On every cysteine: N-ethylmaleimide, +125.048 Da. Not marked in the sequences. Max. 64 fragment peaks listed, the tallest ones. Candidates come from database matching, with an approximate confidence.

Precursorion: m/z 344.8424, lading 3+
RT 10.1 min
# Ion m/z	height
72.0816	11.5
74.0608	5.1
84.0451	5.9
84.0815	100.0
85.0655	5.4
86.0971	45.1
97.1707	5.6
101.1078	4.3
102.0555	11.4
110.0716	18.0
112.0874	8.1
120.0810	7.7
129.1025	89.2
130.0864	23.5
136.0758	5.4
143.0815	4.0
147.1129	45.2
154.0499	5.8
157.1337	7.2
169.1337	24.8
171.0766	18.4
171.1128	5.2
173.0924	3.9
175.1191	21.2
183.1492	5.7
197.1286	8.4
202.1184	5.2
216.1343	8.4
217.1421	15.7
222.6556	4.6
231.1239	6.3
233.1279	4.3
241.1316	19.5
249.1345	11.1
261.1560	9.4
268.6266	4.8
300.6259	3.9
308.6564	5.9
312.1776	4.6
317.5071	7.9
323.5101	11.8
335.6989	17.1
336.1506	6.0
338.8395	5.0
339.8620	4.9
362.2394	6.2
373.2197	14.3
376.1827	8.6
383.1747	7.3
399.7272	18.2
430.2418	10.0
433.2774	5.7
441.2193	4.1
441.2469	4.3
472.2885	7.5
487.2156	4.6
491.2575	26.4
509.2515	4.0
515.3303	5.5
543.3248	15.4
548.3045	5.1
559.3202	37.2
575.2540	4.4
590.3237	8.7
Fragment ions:
y1+ +K 147.11
y1++ 74.06
y3+ +SK 362.24
y4+ +A 433.28
y4++ 217.14
y5+ +D 548.30
y7++ +HL 399.73
b5++ 300.63
y1-H2O+ 129.10
y1-NH3+ 130.09
b2-CH4SO+ 171.08
parent-CH4SO+++ 323.51
parent-H2O+++ 338.84
K-NH3 immonium 84.08
L/I immonium 86.10
K immonium 101.11
H immonium 110.07
Proposed sequence: SM(+15.99)HLDASKK (very strong)
PTMs: oxidation on M2
Elemental formula: C42H73N13O15S
Explained intensity: 49%
Bond coverage: 5 of 8
From protein: Rabconnectin-3B, isoform A (Rbcn-3B, Q9W543)
Position in protein: 740-748
Protein's organism: Drosophila melanogaster
Neutral mass: 1031.505 Da
Residues the ladder does not order: S1-M2, H3-L4, S7-K8

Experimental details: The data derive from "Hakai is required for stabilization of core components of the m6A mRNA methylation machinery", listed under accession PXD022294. Taxon: Drosophila melanogaster. Experimental condition: strain: S2R+; material: cells; genotype: control knockdown (lacZ dsRNA). The proteins were cleaved with trypsin. Spectra from Q Exactive Plus, fragmentation method HCD.